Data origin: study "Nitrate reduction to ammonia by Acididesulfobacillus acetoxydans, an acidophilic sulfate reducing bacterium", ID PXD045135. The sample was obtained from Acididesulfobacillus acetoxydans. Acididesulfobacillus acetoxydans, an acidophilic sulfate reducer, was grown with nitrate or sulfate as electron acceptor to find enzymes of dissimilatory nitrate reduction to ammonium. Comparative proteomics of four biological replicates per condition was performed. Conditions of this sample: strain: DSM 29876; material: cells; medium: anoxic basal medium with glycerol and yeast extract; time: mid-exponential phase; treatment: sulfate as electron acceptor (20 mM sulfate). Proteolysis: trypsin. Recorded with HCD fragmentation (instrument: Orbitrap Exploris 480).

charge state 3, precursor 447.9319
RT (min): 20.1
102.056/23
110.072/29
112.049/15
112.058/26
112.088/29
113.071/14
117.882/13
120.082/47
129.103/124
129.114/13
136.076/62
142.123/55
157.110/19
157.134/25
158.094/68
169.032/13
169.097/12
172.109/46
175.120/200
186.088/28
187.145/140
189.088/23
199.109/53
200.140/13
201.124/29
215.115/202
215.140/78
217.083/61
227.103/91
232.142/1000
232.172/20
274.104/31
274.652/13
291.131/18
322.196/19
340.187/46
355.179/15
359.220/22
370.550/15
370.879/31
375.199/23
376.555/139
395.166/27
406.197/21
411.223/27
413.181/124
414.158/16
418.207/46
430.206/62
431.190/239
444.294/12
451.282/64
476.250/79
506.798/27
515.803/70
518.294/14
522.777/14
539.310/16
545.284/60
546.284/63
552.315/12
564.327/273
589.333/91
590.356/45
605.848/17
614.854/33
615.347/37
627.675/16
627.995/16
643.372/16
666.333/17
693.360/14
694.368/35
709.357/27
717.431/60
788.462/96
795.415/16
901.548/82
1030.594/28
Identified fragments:
175.120  y1 +R
375.199  y3 +AE
476.250  y4 +T
589.333  y5 +L
717.431  y6 +K
359.220  y6++
788.462  y7 +A
901.548  y8 +L
451.282  y8++
1030.594  y9 +E
515.803  y9++
564.327  y10++ +P
376.555  y10+++
614.854  y11++ +T
215.140  b2 +IT
157.110  y1-H2O
158.094  y1-NH3
506.798  y9-H2O++
605.848  y11-H2O++
187.145  a2
340.187  internal-PEL
411.223  internal-PELA
102.056  immonium E
112.088  immonium R-NH3
129.114  immonium R
Sequences that fit:
1) ITPELAKLTAER (prob. 0.99)
Mods: none; Formula: C59H104N16O19; Calculated monoisotopic mass: 1340.7664 Da; Error: +5.6 ppm; Matched intensity: 36%; Cleavages seen: 10 of 11; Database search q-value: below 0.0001; Source protein: Ribosome biogenesis GTPase A (DEACI_0885, A0A8S0XCP4); Residues: 95-106; Species: Acididesulfobacillus acetoxydans; Precursor neutral mass: 1340.774 Da; Order not shown by the fragments: A10-E11